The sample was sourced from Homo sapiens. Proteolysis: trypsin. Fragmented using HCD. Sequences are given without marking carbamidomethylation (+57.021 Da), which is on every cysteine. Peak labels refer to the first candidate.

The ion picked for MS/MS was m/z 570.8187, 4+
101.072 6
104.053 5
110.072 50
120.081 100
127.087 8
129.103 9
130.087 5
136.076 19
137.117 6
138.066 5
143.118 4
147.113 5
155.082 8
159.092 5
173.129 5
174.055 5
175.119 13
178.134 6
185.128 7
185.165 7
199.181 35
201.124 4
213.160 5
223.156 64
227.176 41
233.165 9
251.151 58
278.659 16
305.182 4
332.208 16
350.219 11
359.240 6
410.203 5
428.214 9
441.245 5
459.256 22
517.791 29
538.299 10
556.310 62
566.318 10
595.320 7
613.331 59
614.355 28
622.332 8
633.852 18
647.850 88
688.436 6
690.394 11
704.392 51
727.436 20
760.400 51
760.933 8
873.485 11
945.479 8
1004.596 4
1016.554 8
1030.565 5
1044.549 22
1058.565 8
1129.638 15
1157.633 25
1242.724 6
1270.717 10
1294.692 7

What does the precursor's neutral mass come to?
Result 2279.246 Da; calc: (m/z − 1.00728) × 4.

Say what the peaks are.
110.072: imm H, 120.081: imm F, 127.087: internal GP-CO, 129.103: y1-H2O, 130.087: y1-NH3, 136.076: imm Y, 147.113: y1, 155.082: internal GP, 173.129: internal VT-CO, 185.165: internal IV-CO, 199.181: internal II-CO, 201.124: internal VT, 213.160: internal IV, 223.156: a2, 227.176: internal II, 251.151: b2, 278.659: y6 2+, 305.182: y3, 332.208: b3-H2O, 350.219: b3, 410.203: internal PPGTG, 441.245: y5-H2O, 459.256: y5, 517.791: b10 2+, 538.299: y6-H2O, 556.310: y6, 566.318: b11 2+, 595.320: y7-H2O, 613.331: y7, 647.850: b12 2+, 704.392: b13 2+, 760.400: y8, 760.933: b14 2+, 873.485: y9, 1058.565: b21-H2O 2+, 1294.692: b12

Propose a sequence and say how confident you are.
HIVTGTTRPAPYIIFGPPGTGK, probability 99%

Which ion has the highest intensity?
That's imm F at m/z 120.081, in other words the immonium ion of phenylalanine.